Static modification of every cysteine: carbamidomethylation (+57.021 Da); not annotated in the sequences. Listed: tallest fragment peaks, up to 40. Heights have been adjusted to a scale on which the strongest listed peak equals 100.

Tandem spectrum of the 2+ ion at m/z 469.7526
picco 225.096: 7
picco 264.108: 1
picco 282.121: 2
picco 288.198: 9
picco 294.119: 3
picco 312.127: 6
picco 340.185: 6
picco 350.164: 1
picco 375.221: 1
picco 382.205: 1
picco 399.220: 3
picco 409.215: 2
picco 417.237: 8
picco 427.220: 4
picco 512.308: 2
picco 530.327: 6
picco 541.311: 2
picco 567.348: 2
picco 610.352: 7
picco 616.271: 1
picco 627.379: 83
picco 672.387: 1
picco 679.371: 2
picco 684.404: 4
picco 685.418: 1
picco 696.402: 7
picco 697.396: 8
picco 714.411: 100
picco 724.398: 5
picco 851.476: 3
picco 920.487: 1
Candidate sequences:
#1 SHSPIELR (very high, 99%)
Modifications: none; Chemical formula: C40H67N13O13; Precursor error: -8.0 ppm; Bond coverage: 5 of 7; Precursor neutral mass: 937.491 Da
Labelled peaks: {"b2": 225.096, "y2": 288.198, "b3-H2O": 294.119, "b3": 312.127, "int. PIE": 340.185, "y7-H2O++": 417.237, "y4-H2O": 512.308, "y4": 530.327, "y5-NH3": 610.352, "y5": 627.379, "y6-H2O": 696.402, "y6-NH3": 697.396, "y6": 714.411, "y7": 851.476}

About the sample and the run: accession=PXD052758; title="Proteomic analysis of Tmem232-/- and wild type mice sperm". The sample comes from Mus musculus. Conditions of this sample: material: sperm from caudal epididymis; time: 8 weeks old; multiplexed genotypes: Tmem232 knockout and wild type. Peptides were generated by digestion with trypsin. What were the spectra measured on? timsTOF Pro. These are deconvoluted peaks, so an ion of higher charge, the precursor included, can appear at its 1+ m/z.